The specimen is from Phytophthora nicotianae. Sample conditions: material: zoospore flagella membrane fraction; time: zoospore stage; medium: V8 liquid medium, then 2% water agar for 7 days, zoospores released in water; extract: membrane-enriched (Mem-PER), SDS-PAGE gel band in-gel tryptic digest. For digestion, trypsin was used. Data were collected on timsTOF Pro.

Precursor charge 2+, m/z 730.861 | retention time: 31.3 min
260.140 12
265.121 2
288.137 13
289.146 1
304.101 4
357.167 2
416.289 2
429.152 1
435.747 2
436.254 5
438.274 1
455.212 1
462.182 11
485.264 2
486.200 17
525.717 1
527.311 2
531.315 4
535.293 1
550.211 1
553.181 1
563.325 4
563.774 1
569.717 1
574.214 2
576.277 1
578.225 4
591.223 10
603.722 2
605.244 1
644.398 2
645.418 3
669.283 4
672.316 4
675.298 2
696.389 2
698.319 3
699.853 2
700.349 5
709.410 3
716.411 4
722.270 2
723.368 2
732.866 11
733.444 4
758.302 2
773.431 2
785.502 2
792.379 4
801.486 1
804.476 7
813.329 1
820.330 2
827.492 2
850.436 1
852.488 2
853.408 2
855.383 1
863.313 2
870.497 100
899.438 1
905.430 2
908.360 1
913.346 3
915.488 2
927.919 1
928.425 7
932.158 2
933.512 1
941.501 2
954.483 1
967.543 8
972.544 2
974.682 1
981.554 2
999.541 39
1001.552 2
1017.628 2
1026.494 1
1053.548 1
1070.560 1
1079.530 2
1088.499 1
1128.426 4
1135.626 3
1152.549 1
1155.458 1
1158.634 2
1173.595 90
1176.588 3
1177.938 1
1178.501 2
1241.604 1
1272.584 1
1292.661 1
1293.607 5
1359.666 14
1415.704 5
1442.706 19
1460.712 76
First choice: TWC(+71.04)EPEIDLGVK
Certainty: 90%
Modified residues: propionamide on C3
Theoretical neutral mass: 1459.7017 Da
Intensity explained: 62%
Bonds covered: 8 of 11
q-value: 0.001
Neutral mass: 1459.707 Da
Order taken from the database: L9-K12
Annotated peaks:
a2 260.14
b2 288.14
y4 416.29
y8^2 435.75
int(PEID) 455.21
b3 462.18
y5 531.32
b4 591.22
y6 644.40
y7 773.43
y8-H2O 852.49
y8 870.50
y9 999.54
y10 1173.60
y11 1359.67
prec 1460.71